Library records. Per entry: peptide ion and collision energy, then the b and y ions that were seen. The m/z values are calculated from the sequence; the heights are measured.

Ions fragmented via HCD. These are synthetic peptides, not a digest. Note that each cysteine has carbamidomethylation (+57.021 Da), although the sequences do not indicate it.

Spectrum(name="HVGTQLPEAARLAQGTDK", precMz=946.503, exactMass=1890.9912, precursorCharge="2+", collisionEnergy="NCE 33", m_z=[147.113, 237.135, 294.156, 395.204, 420.209, 523.262, 548.267, 619.305, 628.833, 636.346, 732.389, 815.937, 828.439, 873.450, 877.973, 888.490, 959.527, 1030.564, 1159.607, 1256.659, 1369.743, 1598.850, 1655.871, 1754.940], rel=[97, 853, 49, 73, 73, 195, 73, 49, 49, 317, 49, 24, 219, 219, 171, 24, 24, 122, 49, 999, 268, 73, 731, 97], label=["y1", "b2", "b3", "b4", "y4", "b5", "y5", "y6", "y12++", "b6", "y7", "b16++", "y16++", "b17++", "y17++", "y8", "y9", "y10", "y11", "y12", "y13", "y15", "y16", "y17"])

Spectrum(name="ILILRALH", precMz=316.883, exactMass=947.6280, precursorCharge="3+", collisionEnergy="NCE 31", m_z=[156.077, 227.175, 269.161, 305.195, 340.198, 361.737, 418.279, 496.299, 609.383, 680.482, 722.467], rel=[999, 110, 50, 70, 60, 180, 50, 110, 739, 100, 280], label=["y1", "b2", "y2", "y5++", "y3", "y6++", "y7++", "y4", "y5", "b6", "y6"])

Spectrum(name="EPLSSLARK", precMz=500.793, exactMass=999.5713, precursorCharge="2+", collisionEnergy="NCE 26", m_z=[147.113, 227.103, 287.687, 303.214, 331.203, 340.187, 374.251, 387.745, 427.219, 436.272, 487.335, 574.367, 661.399, 774.483, 854.473], rel=[90, 70, 20, 120, 310, 30, 300, 460, 40, 529, 400, 709, 999, 450, 130], label=["y1", "b2", "y5++", "y2", "y6++", "b3", "y3", "y7++", "b4", "y8++", "y4", "y5", "y6", "y7", "b8"])

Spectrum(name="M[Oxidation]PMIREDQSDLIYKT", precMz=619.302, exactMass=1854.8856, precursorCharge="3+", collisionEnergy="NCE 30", m_z=[120.066, 245.095, 248.160, 376.136, 411.224, 445.199, 489.220, 509.228, 524.308, 552.744, 610.258, 637.392, 645.321, 666.800, 684.344, 723.342, 740.886, 752.419, 806.406, 839.451, 854.932, 889.391, 967.509, 1219.508, 1332.592, 1445.676], rel=[110, 120, 390, 70, 260, 70, 20, 90, 90, 40, 999, 100, 20, 539, 60, 100, 160, 40, 210, 80, 350, 20, 20, 110, 120, 60], label=["y1", "b2", "y2", "b3", "y3", "b7++", "b4", "b8++", "y4", "b9++", "b10++", "y5", "b5", "b11++", "y11++", "b12++", "y12++", "y6", "y13++", "y7", "y14++", "b7", "y8", "b10", "b11", "b12"])

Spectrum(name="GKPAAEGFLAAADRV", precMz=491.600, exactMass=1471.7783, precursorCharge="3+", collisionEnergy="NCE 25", m_z=[118.086, 186.124, 266.148, 274.187, 301.666, 354.214, 358.208, 379.695, 389.214, 425.251, 436.237, 460.251, 471.756, 531.289, 554.293, 602.326, 611.315, 644.338, 678.357, 715.410, 758.383, 871.467, 919.500, 942.504], rel=[50, 270, 100, 60, 140, 10, 70, 70, 180, 40, 60, 709, 50, 989, 50, 999, 110, 110, 30, 140, 470, 230, 10, 80], label=["y1", "b2", "y5++", "y2", "y6++", "b4", "y7++", "b8++", "y3", "b5", "b9++", "y4", "b10++", "y5", "b6", "y6", "b7", "y13++", "b14++", "y7", "b8", "b9", "y9", "b10"])

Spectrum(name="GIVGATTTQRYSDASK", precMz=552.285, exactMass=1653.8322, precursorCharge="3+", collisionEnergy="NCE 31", m_z=[147.113, 171.113, 234.145, 270.181, 305.182, 327.203, 420.209, 507.241, 528.259, 578.783, 629.307, 664.826, 670.304, 675.836, 693.336, 742.871, 954.464, 1055.512, 1156.559, 1257.607], rel=[70, 120, 80, 30, 120, 10, 20, 20, 20, 60, 180, 160, 10, 20, 999, 190, 20, 20, 20, 20], label=["y1", "b2", "y2", "b3", "y3", "b4", "y4", "y5", "y9++", "y10++", "y11++", "y12++", "y6", "b13++", "y13++", "y14++", "y8", "y9", "y10", "y11"])